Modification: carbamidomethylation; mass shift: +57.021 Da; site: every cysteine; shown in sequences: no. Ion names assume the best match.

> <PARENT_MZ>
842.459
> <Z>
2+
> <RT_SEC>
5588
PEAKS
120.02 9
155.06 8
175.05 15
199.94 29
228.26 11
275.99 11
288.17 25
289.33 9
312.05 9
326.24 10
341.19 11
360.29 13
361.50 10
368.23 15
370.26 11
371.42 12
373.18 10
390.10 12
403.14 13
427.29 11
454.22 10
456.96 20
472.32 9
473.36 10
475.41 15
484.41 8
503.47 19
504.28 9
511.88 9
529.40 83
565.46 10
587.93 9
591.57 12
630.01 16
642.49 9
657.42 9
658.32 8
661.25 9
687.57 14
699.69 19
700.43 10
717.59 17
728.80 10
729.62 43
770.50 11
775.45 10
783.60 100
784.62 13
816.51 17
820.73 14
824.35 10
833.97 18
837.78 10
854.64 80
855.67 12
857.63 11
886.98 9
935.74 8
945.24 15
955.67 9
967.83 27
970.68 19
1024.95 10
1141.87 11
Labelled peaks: y1 (175.05), y2 (288.17), a5 or y9-H2O²⁺ (475.41), y9²⁺ (484.41), b5 (503.47), b5 13C (504.28), y11²⁺ (591.57), b7 (717.59), y14²⁺ (728.80), y7 (783.60), y7 13C (784.62), y8 (854.64), y8 13C (855.67), y9 (967.83)
Candidates, best first: {"IDCGGLTLAPGLIDLR": "99%"}
Modifications: only the fixed ones
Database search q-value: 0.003
Organism: Methylorubrum extorquens
Precursor neutral mass: 1682.903 Da
Residues the ladder does not order: I1-D2, C3-G5, L6-T7, P10-D14

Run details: Organism of origin: Methylorubrum extorquens PA1. Sample details: strain: PA1; material: bacterial cells. Enzymatic digestion was performed using trypsin. Tandem mass spectra were obtained on Orbitrap Fusion by means of HCD fragmentation. Fragment masses are of low resolution, good to about 0.5 m/z.